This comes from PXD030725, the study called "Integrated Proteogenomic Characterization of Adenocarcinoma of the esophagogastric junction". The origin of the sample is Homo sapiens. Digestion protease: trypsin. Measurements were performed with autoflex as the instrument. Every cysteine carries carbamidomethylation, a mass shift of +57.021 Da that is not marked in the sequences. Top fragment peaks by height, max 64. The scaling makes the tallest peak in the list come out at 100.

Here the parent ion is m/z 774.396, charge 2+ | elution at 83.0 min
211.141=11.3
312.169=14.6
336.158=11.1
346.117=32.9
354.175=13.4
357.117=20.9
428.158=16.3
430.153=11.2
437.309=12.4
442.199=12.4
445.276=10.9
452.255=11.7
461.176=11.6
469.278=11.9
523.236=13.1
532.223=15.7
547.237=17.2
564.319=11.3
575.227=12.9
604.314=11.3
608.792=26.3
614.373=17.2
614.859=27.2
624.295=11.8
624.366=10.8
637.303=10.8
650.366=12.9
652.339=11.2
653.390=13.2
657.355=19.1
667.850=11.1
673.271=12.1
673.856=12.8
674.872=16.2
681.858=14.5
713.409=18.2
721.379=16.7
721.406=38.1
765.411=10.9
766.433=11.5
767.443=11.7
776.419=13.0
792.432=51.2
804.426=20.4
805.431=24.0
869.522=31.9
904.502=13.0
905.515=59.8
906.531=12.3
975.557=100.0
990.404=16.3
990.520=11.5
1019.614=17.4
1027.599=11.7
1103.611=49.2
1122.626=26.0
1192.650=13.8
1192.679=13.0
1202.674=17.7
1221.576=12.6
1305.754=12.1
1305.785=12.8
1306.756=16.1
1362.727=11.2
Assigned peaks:
y5 657.36
y6 804.43
y7^2 452.26
y9 1103.61
y10 1202.67
y11 1362.73
y11^2 681.86
b3 346.12
b5 532.22
b4-NH3 428.16
b11-NH3 1221.58
Proposed peptide: NACVSLVFSFLYK - 99%
Bonds covered: 7 of 12 | Species: Homo sapiens | Precursor neutral mass: 1546.777 Da | Order not fixed by the main ion series: N1-A2, S9-K13